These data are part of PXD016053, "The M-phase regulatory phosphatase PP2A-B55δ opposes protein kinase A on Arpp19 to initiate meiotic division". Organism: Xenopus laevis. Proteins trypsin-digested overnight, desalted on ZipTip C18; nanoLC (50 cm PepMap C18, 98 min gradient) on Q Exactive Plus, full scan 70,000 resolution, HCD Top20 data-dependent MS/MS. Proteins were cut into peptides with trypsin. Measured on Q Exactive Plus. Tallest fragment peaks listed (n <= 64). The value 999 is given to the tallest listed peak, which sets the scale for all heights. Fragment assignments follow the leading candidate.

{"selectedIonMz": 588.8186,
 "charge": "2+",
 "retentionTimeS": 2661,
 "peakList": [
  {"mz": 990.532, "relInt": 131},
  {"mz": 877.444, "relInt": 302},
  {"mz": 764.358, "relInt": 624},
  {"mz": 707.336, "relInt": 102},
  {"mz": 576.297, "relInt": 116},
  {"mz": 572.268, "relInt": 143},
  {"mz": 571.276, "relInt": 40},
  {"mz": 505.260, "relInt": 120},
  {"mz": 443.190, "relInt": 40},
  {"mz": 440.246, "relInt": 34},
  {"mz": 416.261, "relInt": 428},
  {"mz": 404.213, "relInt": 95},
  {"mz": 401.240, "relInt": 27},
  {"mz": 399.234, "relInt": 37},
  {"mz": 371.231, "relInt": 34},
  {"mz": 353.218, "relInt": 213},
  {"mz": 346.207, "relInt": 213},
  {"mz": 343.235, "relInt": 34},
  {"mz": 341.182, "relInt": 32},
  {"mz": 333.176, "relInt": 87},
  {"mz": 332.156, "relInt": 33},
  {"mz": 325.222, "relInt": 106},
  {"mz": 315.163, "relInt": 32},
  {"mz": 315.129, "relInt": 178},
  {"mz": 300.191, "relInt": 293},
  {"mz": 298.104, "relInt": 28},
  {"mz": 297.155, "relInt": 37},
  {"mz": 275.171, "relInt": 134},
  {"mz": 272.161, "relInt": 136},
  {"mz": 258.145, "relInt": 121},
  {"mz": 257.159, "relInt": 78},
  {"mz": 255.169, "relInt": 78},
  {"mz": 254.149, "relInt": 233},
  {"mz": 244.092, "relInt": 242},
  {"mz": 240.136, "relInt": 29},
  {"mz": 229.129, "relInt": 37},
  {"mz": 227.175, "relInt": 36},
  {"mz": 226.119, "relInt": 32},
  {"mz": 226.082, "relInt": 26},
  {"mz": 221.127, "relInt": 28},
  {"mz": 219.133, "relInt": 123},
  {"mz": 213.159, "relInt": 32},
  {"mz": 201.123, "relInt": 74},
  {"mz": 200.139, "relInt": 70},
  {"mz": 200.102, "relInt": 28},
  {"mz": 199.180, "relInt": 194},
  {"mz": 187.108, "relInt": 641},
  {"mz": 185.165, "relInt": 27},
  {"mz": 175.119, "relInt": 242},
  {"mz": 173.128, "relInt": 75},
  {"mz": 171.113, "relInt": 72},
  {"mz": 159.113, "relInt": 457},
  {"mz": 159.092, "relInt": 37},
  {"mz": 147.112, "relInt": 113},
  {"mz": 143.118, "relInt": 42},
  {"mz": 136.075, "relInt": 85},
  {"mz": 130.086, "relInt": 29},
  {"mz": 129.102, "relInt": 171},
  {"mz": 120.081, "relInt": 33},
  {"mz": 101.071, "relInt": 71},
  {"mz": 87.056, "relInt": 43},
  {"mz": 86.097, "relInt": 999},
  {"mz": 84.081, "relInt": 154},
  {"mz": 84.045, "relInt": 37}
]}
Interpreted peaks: 147.112: y1 +K | 333.176: y3 +GE | 404.213: y4 +A | 505.260: y5 +T | 576.297: y6 +A | 707.336: y7 +M | 764.358: y8 +G | 877.444: y9 +L | 990.532: y10 +I | 187.108: b2 +SV | 300.191: b3 +I | 129.102: y1-H2O | 130.086: y1-NH3 | 258.145: y2-H2O | 315.163: y3-H2O | 159.113: a2 | 143.118: internal LG-CO | 171.113: internal LG | 185.165: internal VI-CO | 199.180: internal IL-CO | 213.159: internal VI | 227.175: internal IL | 84.045: imm. E-H2O | 84.081: imm. K-NH3 | 86.097: imm. L/I
Rank 1: SVILGMATAGEK, 99%
PTMs: none
Calculated mass: 1175.6220 Da
Error: +0.5 ppm
Matched intensity: 58%
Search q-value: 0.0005
Measured neutral mass: 1175.623 Da